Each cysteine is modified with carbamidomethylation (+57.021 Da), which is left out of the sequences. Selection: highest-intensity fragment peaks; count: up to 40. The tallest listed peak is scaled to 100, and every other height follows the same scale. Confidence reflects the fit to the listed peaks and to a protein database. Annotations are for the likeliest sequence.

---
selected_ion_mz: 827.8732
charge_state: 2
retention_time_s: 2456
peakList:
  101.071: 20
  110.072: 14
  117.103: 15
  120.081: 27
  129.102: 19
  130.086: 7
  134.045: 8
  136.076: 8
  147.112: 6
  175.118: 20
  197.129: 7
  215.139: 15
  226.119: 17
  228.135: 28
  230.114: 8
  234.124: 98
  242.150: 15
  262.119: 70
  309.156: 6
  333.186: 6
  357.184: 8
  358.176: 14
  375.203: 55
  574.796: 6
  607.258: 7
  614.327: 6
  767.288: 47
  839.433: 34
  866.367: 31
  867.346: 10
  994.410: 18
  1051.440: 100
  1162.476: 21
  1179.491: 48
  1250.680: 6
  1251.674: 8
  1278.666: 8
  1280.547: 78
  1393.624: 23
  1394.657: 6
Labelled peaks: 175.118 = y1 | 333.186 = y3 | 607.258 = y5 | 767.288 = y6 | 866.367 = y7 | 994.410 = y8 | 1051.440 = y9 | 1179.491 = y10 | 1280.547 = y11 | 1393.624 = y12 | 262.119 = b2 | 375.203 = b3 | 1162.476 = y10-NH3 | 358.176 = b3-NH3 | 234.124 = a2 | 197.129 = int. LT-H2O | 215.139 = int. LT | 228.135 = int. QV | 230.114 = int. TQ | 101.071 = Q immonium | 120.081 = F immonium
Peptide: NFLTQGQVCCNGTR
Probability correct: 99%
PTMs: only the fixed ones
Monoisotopic mass: 1653.7352 Da
Intensity explained: 78%
Bond coverage: 10 of 13
Precursor neutral mass: 1653.732 Da
Stretches of unproven order: N1-F2, C10-N11, G12-T13

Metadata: Origin (species): Homo sapiens. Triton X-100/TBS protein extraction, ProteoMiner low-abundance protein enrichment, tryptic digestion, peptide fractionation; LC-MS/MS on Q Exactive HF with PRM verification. Experimental condition: material: liver tissue; method: LC-MS/MS, Q Exactive HF. The peptide ions were fragmented by HCD.